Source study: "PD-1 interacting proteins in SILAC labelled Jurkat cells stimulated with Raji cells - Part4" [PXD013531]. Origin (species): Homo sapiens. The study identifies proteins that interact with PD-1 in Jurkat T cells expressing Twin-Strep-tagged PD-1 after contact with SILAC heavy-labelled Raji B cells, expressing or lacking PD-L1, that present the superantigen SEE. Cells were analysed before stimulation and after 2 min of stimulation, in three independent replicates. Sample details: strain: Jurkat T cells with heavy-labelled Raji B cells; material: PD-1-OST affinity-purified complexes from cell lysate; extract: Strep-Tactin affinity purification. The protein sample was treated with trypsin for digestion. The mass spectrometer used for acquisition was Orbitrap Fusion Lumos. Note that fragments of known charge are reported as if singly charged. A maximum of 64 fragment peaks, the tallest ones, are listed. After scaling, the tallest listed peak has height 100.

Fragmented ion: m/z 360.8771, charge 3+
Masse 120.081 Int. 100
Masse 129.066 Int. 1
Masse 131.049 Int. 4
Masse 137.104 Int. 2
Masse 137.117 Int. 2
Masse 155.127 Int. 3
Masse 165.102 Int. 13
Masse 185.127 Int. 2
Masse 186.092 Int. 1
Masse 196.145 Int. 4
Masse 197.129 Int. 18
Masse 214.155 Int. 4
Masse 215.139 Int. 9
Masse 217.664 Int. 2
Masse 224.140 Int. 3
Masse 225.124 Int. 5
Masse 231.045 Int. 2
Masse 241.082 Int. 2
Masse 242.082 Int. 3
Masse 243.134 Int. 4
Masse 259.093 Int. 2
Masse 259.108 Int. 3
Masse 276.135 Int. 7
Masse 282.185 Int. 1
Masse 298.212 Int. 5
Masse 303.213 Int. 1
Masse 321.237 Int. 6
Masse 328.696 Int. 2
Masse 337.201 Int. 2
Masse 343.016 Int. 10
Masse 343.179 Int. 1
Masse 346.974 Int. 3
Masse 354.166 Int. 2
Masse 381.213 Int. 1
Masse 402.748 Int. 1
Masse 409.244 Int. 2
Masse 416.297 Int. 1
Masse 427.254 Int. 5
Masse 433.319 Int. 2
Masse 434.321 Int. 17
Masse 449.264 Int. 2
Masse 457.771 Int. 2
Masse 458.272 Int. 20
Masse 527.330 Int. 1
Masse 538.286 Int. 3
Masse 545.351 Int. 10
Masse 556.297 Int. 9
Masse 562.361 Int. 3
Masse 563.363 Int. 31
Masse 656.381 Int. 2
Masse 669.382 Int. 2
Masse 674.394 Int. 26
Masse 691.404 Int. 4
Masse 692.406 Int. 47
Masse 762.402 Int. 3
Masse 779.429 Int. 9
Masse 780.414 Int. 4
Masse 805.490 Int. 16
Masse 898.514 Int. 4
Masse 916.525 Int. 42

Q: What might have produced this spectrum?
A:
* FQLEELR[Label:13C(6)15N(4)]K[Label:13C(6)15N(2)]: 99%

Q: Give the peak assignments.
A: 155.13 is y1+ | 321.24 is y2+ | 434.32 is y3+ | 217.66 is y3++ | 563.36 is y4+ | 282.19 is y4++ | 692.41 is y5+ | 805.49 is y6+ | 276.14 is b2+ | 137.12 is y1-H2O+ | 545.35 is y4-H2O+ | 674.39 is y5-H2O+ | 916.53 is y7-NH3+ | 458.27 is y7-H2O++ | 259.11 is b2-NH3+ | 215.14 is internal LE-CO | 225.12 is internal LE-H2O | 241.08 is internal EE-H2O | 243.13 is internal LE | 259.09 is internal EE | 409.24 is internal ELR[Label:13C(6)15N(4)] | 538.29 is internal EELR[Label:13C(6)15N(4)] | 120.08 is F immonium